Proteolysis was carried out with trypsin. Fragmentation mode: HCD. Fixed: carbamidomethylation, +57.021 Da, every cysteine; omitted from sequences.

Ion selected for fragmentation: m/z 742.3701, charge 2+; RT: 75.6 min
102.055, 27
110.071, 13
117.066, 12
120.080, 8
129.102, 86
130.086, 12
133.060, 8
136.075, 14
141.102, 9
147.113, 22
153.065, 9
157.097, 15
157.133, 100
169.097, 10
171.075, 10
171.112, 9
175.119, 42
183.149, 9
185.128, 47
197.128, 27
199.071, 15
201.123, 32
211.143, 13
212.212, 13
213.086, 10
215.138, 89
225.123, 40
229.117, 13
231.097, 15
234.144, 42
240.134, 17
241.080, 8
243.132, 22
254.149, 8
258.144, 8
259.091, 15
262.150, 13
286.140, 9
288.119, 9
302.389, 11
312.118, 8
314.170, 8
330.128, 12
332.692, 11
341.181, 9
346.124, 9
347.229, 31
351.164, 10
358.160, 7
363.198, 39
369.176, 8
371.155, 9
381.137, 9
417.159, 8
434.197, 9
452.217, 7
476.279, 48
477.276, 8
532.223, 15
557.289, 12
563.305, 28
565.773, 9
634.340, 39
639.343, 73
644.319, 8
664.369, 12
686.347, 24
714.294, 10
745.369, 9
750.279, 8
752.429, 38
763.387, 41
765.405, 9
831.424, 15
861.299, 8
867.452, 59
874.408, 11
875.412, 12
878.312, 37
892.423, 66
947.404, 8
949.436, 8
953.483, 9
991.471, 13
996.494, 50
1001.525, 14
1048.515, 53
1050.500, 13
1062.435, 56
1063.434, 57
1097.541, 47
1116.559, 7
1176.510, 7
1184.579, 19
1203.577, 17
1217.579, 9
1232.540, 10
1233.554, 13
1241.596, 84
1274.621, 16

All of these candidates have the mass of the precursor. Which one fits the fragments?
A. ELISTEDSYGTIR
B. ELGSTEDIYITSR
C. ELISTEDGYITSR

B, that is, ELGSTEDIYITSR. Matching b and y ions: 4 for A, 12 for B and 7 for C.

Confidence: 0.99
Annotated peaks: 102.055 is a1, 136.075 is Imm-Y, 175.119 is y1, 215.138 is a2, 225.123 is b2-H2O, 240.134 is int(LGS-H2O), 243.132 is b2, 258.144 is int(LGS), 262.150 is y2, 346.124 is int(TED), 358.160 is int(EDI), 363.198 is y3, 369.176 is b4-H2O, 476.279 is y4, 477.276 is y4 isotope, 639.343 is y5, 714.294 is b7-H2O, 752.429 is y6, 867.452 is y7, 996.494 is y8, 1097.541 is y9, 1184.579 is y10, 1241.596 is y11